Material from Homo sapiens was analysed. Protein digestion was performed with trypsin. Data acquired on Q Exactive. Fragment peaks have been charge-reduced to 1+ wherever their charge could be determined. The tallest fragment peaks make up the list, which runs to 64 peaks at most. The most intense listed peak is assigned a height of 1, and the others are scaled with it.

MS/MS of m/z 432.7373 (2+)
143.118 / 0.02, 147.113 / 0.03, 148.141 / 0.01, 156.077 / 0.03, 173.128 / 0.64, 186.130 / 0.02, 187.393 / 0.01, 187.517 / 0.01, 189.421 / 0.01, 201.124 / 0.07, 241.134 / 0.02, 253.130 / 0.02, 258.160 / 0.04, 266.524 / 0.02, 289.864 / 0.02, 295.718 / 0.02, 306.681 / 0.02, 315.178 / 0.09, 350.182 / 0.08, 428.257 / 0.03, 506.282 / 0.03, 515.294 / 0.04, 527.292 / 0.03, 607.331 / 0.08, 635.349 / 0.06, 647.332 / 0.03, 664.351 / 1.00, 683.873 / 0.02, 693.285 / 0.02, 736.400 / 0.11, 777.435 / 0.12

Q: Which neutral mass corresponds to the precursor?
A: Using (m/z − 1.00728) × 2, the mass is 863.460 Da.

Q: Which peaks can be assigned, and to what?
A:
mz,ion
156.077,y1
253.130,y2
350.182,y3
506.282,y4
607.331,y5
664.351,y6
777.435,y7
201.124,b2
515.294,b5
306.681,b6^2+
647.332,y6-17
173.128,a2
315.178,int GTR

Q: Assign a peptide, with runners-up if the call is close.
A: {"SLGTRPPH": 0.99}

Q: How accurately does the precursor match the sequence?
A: -1.5 ppm, based on a calculated m/z of 432.7380.

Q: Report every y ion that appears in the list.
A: y1, y2, y3, y4, y5, y6 and y7.